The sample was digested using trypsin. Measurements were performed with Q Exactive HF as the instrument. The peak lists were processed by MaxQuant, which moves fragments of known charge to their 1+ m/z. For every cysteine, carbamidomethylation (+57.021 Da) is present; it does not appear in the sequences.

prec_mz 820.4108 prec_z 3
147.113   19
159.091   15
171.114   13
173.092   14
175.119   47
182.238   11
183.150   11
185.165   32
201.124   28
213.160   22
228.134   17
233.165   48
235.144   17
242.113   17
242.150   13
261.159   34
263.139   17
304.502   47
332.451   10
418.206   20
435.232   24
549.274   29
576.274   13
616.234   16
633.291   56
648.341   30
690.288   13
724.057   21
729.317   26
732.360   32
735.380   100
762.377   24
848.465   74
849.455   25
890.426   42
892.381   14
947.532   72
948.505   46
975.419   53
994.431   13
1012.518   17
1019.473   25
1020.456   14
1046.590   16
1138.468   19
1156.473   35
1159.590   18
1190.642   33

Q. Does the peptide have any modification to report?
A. Negative.

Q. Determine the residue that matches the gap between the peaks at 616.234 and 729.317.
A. The match is leucine or isoleucine (L/I): gap 113.083, residue mass 113.084.

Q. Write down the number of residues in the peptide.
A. 21 residues.

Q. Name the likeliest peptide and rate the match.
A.
#1 FDHSEIYTYIGSVVISVNPYR, very high, 99%

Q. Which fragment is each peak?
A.
ion	m/z
internal IG	171.114
y1+	175.119
internal VI-CO	185.165
internal IS	201.124
internal VI	213.160
y3-NH3+	418.206
y3+	435.232
y4+	549.274
b5+	616.234
y5+	648.341
b6+	729.317
y6+	735.380
y7+	848.465
b7+	892.381
y8+	947.532
b8-H2O+	975.419
y9+	1046.590
b9-H2O+	1138.468
b9+	1156.473
y11+	1190.642

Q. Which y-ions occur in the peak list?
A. y1, y3, y4, y5, y6, y7, y8, y9 and y11.

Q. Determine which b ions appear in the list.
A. b5, b6, b7 and b9.